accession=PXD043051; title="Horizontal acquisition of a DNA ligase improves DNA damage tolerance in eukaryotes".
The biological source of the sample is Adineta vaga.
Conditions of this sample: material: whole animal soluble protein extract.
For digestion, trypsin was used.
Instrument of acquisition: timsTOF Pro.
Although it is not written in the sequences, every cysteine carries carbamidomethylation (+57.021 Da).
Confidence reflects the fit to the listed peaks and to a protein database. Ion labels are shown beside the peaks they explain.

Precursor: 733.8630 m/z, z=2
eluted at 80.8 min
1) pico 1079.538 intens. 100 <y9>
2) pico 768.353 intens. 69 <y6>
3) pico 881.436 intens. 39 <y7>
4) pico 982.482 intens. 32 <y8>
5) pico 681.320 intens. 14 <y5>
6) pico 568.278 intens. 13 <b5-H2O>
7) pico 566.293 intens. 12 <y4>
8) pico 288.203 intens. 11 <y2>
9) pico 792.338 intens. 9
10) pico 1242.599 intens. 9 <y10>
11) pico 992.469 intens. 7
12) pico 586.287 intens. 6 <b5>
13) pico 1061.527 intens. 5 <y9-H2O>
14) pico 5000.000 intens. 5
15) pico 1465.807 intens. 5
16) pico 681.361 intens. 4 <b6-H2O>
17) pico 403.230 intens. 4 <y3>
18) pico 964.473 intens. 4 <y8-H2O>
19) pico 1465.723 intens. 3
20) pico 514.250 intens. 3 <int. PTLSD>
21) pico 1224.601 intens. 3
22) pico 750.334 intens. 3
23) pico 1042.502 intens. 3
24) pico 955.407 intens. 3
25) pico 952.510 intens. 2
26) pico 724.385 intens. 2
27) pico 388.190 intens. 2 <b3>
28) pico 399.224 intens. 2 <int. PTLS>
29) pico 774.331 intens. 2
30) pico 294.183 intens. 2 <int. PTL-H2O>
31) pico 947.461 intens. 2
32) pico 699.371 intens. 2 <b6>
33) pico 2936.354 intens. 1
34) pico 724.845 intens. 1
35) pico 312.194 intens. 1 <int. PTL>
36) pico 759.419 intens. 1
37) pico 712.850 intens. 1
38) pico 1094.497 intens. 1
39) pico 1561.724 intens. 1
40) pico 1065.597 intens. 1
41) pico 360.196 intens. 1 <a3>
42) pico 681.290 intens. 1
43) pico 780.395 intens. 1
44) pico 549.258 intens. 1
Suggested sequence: [-17.0265]-QLYPTLSDYDIR (confidence 99%)
Modifications: cyclisation to pyroglutamate on the N-terminus
Elemental formula: C67H99N15O22
Theoretical neutral mass: 1465.7089 Da
Mass error: +1.7 ppm
Precursor neutral mass: 1465.711 Da